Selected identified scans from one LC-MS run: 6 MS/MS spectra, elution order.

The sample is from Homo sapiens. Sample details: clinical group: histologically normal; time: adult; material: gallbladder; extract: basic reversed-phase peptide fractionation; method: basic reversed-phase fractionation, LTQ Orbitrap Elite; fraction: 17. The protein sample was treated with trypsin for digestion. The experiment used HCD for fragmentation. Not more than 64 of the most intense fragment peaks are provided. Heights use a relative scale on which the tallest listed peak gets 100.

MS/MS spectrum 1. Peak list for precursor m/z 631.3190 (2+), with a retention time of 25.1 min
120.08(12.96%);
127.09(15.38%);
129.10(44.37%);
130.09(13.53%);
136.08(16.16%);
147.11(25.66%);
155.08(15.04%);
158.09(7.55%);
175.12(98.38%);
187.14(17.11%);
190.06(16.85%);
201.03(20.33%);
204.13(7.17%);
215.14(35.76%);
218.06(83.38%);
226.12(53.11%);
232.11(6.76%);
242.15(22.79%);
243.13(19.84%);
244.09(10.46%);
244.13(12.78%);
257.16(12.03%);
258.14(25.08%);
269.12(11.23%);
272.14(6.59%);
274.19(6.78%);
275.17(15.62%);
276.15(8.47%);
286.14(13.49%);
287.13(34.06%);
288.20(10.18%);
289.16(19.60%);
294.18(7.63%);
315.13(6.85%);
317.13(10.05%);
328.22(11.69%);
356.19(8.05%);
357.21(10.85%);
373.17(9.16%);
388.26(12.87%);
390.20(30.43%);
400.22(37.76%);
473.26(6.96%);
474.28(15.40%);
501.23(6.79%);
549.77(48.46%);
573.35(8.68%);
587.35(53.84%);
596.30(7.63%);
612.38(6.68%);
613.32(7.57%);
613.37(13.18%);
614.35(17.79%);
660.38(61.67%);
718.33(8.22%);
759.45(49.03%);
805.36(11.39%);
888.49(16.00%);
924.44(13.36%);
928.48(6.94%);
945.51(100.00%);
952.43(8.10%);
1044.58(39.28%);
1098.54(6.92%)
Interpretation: GC[+57.0215]VGEVSVNGKR
Chance of being right: 0.99
PTMs: carbamidomethylation on C2; Matched intensity: 42%; Cleavages seen: 8 of 11; From protein: Basement membrane-specific heparan sulfate proteoglycan core protein (HSPG2, P98160)
Peaks accounted for:
y1 175.12
y4 474.28
y5 573.35
y6 660.38
y7 759.45
y8 888.49
y9 945.51
y9²⁺ 473.26
y10 1044.58
b2 218.06
b3 317.13
y1-NH3 158.09
y9-NH3 928.48
a2 190.06
int VGE 286.14
int GEVS 373.17
int VSVN 400.22

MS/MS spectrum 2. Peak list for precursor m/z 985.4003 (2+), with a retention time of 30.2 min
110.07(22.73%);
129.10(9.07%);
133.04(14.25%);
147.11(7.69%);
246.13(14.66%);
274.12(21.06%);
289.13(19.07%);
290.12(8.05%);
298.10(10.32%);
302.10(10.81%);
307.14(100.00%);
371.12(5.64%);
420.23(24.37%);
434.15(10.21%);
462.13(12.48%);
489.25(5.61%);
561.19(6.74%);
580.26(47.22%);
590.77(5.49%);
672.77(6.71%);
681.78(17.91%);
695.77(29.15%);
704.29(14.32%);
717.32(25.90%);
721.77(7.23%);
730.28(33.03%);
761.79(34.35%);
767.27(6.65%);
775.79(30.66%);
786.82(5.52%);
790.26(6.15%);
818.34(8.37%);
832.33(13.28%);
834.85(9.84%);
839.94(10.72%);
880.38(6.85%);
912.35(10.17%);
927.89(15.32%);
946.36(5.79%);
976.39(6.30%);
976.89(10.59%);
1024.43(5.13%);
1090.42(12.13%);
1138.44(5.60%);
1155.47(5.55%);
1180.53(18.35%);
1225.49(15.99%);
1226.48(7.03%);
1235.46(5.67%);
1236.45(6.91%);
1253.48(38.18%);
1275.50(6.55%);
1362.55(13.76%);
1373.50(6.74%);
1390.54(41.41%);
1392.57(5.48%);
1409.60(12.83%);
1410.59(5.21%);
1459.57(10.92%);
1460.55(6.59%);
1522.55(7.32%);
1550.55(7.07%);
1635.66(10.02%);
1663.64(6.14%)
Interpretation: N[+0.9840]GEC[+57.0215]VNDRGSYHC[+57.0215]IC[+57.0215]K
Chance of being right: 0.99
PTMs: deamidation on N1, carbamidomethylation on C4, carbamidomethylation on C13 and carbamidomethylation on C15; Matched intensity: 76%; Cleavages seen: 12 of 15; From protein: Fibrillin-1 (FBN1, P35555)
Peaks accounted for:
y1 147.11
y2 307.14
y3 420.23
y4 580.26
y5 717.32
y6 880.38
y8 1024.43
y9 1180.53
y9²⁺ 590.77
y11 1409.60
y13²⁺ 834.85
y15²⁺ 927.89
b3 302.10
b4 462.13
b5 561.19
b7 790.26
b8 946.36
b10 1090.42
b11 1253.48
b12 1390.54
b12²⁺ 695.77
b13²⁺ 775.79
b14²⁺ 832.33
b15²⁺ 912.35
y1-H2O 129.10
y2-H2O 289.13
y2-NH3 290.12
y11-NH3 1392.57
b11-H2O 1235.46
b11-NH3 1236.45
b12-NH3 1373.50
b13-NH3²⁺ 767.27
a11 1225.49
a12 1362.55
p-H2O²⁺ 976.39
p-NH3²⁺ 976.89
int C[+57.0215]I-CO 246.13
int C[+57.0215]I 274.12
int HC[+57.0215] 298.10
int C[+57.0215]IC[+57.0215] 434.15
Imm-H 110.07
Imm-C(cam) 133.04

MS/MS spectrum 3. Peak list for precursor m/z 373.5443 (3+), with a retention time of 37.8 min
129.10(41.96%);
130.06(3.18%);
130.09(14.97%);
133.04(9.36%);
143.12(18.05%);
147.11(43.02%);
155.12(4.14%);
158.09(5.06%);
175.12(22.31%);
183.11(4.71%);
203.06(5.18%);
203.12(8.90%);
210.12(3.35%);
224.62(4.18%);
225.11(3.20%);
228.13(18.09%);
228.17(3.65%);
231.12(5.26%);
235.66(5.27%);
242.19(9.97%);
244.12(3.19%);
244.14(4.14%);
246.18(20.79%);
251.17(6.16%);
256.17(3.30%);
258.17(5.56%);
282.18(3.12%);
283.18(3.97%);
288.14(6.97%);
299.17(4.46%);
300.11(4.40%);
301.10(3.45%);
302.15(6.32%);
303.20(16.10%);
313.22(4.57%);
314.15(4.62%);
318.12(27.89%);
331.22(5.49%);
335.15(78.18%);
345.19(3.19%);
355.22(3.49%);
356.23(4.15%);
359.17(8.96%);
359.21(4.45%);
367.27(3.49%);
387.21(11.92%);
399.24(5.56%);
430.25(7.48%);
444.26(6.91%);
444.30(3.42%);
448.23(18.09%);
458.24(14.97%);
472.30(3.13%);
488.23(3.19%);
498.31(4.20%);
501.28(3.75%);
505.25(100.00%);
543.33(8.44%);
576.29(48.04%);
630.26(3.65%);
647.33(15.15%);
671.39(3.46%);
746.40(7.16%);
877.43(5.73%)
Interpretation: IKMVAAGIC[+57.0215]R
Chance of being right: 0.99
PTMs: carbamidomethylation on C9; Matched intensity: 55%; Cleavages seen: 8 of 9; From protein: Alcohol dehydrogenase 1C (ADH1C, P00326)
Peaks accounted for:
y1 175.12
y2 335.15
y3 448.23
y3²⁺ 224.62
y4 505.25
y5 576.29
y6 647.33
y7 746.40
y8 877.43
b2 242.19
b4 472.30
b5 543.33
b7 671.39
y1-NH3 158.09
y2-NH3 318.12
y4-NH3 488.23
b3-H2O 355.22
b6-NH3²⁺ 299.17
a4 444.30
int MV-CO 203.12
int MV 231.12
int MVA 302.15
int KMV 359.21
int KMVA 430.25
Imm-C(cam) 133.04

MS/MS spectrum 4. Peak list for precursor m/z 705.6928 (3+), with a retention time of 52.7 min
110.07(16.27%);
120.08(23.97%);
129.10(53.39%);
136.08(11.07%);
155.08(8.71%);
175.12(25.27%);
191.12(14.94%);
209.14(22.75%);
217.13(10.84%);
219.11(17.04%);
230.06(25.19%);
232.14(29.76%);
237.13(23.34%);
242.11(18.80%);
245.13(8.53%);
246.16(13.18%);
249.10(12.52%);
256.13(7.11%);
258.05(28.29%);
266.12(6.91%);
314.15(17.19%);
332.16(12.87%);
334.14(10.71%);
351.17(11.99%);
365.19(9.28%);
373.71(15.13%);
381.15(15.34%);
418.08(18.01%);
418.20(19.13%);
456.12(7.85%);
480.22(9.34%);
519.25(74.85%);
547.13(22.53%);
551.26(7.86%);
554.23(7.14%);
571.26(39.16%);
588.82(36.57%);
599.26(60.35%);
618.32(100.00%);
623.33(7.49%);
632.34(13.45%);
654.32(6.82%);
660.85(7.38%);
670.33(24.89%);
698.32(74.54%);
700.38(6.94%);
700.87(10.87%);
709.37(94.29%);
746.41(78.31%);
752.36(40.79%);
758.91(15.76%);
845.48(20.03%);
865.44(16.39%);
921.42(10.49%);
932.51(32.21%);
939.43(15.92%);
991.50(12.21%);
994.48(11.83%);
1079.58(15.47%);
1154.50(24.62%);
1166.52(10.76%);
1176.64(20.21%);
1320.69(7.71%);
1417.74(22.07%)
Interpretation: FADQHVPGSPFSVKVTGEGR
Chance of being right: 0.99
PTMs: none; Matched intensity: 76%; Cleavages seen: 16 of 19; From protein: Filamin-A (FLNA, P21333)
Peaks accounted for:
y1 175.12
y2 232.14
y4 418.20
y5 519.25
y6 618.32
y7 746.41
y7²⁺ 373.71
y8 845.48
y9 932.51
y10 1079.58
y11 1176.64
y11²⁺ 588.82
y12²⁺ 632.34
y13 1320.69
y13²⁺ 660.85
y14 1417.74
y14²⁺ 709.37
y15²⁺ 758.91
b2 219.11
b3 334.14
b5 599.26
b6 698.32
b9 939.43
y7-NH3²⁺ 365.19
y12-H2O²⁺ 623.33
b9-H2O 921.42
b11-NH3 1166.52
a2 191.12
a5 571.26
a6 670.33
int PG 155.08
int HV-CO 209.14
int PF-CO 217.13
int HV 237.13
int PGS 242.11
int PF 245.13
int QH 266.12
int SPF-H2O 314.15
int SPF 332.16
int DQH 381.15
int DQHV 480.22
Imm-H 110.07
Imm-F 120.08

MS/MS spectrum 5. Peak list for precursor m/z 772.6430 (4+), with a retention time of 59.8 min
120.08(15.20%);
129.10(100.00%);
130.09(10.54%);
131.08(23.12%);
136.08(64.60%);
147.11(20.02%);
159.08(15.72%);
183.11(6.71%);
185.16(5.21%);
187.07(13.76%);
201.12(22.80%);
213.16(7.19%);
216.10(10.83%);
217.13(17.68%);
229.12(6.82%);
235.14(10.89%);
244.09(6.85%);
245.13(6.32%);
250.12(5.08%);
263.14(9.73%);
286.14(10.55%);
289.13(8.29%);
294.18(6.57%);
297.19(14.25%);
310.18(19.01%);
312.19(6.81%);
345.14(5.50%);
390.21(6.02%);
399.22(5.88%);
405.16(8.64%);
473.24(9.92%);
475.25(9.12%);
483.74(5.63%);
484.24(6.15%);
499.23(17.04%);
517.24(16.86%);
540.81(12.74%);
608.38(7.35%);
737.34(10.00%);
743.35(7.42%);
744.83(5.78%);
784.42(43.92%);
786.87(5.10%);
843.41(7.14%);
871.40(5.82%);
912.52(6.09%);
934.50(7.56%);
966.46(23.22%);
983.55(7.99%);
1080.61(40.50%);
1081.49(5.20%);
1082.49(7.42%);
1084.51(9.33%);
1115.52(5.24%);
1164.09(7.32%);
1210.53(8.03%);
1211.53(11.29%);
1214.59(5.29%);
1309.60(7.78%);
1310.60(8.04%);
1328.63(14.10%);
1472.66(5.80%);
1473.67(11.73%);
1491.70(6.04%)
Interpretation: EVKC[+57.0215]PFPSRPDNGFVNYPAKPTLYYK
Chance of being right: 0.90
PTMs: carbamidomethylation on C4; Matched intensity: 63%; Cleavages seen: 10 of 25; From protein: Beta-2-glycoprotein 1 (APOH, P02749)
Peaks accounted for:
y1 147.11
y2 310.18
y3 473.24
y6 784.42
y7 912.52
y8 983.55
y9 1080.61
y9²⁺ 540.81
y20²⁺ 1164.09
b2 229.12
b4 517.24
y1-H2O 129.10
y1-NH3 130.09
b4-H2O 499.23
b4-H2O²⁺ 250.12
b6-H2O 743.35
b9-NH3 1084.51
a2 201.12
int PF-CO 217.13
int PF 245.13
int KC[+57.0215] 289.13
int PTL-H2O 294.18
int PAK 297.19
int PTL 312.19
int C[+57.0215]PF 405.16
int PTLY 475.25
int PAKPTL 608.38
Imm-F 120.08
Imm-Y 136.08

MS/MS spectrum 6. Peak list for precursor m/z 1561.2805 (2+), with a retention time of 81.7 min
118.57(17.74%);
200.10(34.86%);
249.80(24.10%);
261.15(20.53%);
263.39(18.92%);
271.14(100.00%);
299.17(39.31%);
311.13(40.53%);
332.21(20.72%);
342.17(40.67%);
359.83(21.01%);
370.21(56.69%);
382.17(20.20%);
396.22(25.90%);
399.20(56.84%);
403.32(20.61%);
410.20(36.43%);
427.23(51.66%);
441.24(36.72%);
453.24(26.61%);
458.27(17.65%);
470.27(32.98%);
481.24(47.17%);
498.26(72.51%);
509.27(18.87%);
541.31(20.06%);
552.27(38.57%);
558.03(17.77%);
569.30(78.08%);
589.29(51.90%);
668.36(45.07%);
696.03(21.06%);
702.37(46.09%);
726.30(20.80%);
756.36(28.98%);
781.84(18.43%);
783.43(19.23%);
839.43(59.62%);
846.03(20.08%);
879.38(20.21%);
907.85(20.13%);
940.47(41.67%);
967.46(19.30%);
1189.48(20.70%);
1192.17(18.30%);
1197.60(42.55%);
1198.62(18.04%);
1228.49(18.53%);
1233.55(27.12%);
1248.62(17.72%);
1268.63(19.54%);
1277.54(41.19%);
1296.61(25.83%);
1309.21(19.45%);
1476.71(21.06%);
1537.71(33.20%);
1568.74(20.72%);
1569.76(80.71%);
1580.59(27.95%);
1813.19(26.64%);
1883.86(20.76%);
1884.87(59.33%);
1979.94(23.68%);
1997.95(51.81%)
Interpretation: AAQAGVAVGDWVLSIDGENAGSLTHIEAQNK
Chance of being right: 0.90
PTMs: none; Matched intensity: 42%; Cleavages seen: 14 of 30; From protein: PDZ and LIM domain protein 7 (PDLIM7, Q9NR12)
Peaks accounted for:
y2 261.15
y5 589.29
y6 702.37
y7 839.43
y8 940.47
y11 1197.60
y12 1268.63
y15 1568.74
b3 271.14
b4 342.17
b5 399.20
b6 498.26
b7 569.30
b8 668.36
y19-NH3 1979.94
b5-NH3 382.17
b6-NH3 481.24
b7-NH3 552.27
a6 470.27
int AGVA 299.17